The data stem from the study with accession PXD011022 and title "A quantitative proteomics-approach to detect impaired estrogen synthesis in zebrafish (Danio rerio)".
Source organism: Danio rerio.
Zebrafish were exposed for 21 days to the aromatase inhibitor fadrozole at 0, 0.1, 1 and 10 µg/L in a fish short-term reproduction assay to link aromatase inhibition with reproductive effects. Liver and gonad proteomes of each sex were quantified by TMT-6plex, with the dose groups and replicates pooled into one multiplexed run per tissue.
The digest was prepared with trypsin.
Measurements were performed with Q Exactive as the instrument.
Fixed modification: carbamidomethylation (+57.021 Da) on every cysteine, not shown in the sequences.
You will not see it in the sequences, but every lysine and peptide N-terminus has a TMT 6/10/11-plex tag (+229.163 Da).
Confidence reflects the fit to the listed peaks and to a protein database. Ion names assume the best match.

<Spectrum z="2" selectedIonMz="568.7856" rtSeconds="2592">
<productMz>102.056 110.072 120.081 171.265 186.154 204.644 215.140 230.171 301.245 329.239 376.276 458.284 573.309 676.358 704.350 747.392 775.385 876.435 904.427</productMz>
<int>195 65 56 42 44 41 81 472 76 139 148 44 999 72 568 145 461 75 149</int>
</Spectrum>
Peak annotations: b1 at 329.24; b2 at 458.28; b3 at 573.31; b4 at 704.35; b5 at 775.39; b6 at 904.43; y1-18 at 102.06; y2-18 at 215.14; a1 at 301.25; a4 at 676.36; a5 at 747.39; a6 at 876.44; tag ion at 230.17
Best match: VEDMAELT - 99%
Calculated monoisotopic mass: 1135.5634 Da | Share of listed intensity explained: 90% | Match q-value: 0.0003 | Precursor neutral mass: 1135.557 Da | Cleavage: one end was not made by the enzyme